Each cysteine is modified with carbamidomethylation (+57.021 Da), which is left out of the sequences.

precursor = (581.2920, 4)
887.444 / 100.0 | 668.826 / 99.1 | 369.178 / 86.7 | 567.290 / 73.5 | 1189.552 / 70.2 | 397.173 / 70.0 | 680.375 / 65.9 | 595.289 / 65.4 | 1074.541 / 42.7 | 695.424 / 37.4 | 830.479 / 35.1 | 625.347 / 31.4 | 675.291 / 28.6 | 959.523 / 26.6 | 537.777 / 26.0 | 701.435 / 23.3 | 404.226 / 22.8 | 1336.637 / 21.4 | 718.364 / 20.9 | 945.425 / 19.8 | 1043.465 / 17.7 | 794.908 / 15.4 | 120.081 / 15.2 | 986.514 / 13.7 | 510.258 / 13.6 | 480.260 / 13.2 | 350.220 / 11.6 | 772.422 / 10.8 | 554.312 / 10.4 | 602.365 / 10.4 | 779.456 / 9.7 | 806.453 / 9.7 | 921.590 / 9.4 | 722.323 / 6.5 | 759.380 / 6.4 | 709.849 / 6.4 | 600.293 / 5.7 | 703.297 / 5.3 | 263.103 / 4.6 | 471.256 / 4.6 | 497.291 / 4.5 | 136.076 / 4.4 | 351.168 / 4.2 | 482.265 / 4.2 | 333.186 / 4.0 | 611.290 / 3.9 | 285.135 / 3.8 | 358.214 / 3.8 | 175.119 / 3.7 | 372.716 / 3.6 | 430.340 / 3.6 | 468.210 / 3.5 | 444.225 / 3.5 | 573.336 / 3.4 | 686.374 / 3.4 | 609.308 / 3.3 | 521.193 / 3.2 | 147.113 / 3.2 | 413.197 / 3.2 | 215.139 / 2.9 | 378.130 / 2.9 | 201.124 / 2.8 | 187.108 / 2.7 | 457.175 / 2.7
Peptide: LVHFGAFDVFDDEEVREGLK (99%)
Mods: none
Molecular formula: C106H156N26O33
Error: +2.6 ppm
Neutral mass: 2321.139 Da
Residues whose order the peaks leave open: L1-H3, R16-L19
Peak annotations: imm(F) 120.081; y(1) 147.113; internal FD 263.103; internal HF 285.135; b(3) 350.220; internal FDD 378.130; internal HFGA 413.197; b(8)^2 444.225; y(8)-H2O^2 471.256; y(8)^2 480.260; b(4) 497.291; y(9)^2 537.777; b(5) 554.312; b(10)^2 567.290; y(10)^2 595.289; y(5) 602.365; b(6) 625.347; y(11)^2 668.826; y(6) 701.435; y(12)-NH3^2 709.849; y(12)^2 718.364; b(7) 772.422; y(7) 830.479; b(8) 887.444; y(8) 959.523; b(9) 986.514; y(9) 1074.541; y(10) 1189.552; y(11) 1336.637

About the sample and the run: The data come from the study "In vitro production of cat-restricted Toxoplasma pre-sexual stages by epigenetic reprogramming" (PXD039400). The study covers Homo sapiens and Toxoplasma gondii RH. Sample details: strain: RH AP2XII-1 mAID / AP2XI-2 mAID; material: infected human foreskin fibroblast cells; genotype: AP2XII-1 and AP2XI-2 conditional double knockdown (auxin-inducible degron); treatment: indole-3-acetic acid (AP2 depletion); time: 48 h; medium: DMEM with 10% fetal bovine serum. Proteins were subjected to digestion with trypsin. MS instrument: Q Exactive HF.